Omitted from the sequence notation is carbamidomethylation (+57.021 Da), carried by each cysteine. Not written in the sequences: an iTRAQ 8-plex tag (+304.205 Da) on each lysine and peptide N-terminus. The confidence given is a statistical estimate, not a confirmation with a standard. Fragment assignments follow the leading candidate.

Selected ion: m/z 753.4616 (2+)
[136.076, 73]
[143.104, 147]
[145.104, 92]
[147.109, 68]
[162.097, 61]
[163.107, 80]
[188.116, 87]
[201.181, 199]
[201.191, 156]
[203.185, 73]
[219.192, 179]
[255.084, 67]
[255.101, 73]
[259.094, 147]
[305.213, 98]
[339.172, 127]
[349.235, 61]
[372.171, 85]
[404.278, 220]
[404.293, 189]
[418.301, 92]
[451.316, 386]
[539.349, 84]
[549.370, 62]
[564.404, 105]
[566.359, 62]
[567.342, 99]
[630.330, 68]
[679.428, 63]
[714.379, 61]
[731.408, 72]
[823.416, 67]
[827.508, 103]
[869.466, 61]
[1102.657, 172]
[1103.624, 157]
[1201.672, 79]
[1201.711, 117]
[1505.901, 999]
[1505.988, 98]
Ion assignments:
ion	m/z
imm. Y	136.076
cleaved tag	305.213
b1	404.278
y1	451.316
a2	539.349
b2	567.342
y3	679.428
b4	827.508
y6	1102.657
Call: VYFLLDK, probability 90%
Modified residues: only the fixed ones
Error: -1.9 ppm
Matched intensity: 25%

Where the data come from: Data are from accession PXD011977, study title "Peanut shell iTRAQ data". Source organism: Arachis hypogaea. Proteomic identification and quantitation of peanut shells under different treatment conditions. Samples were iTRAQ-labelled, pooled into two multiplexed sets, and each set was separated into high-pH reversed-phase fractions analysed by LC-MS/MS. Protease: trypsin. The peptides were measured on TripleTOF 5600.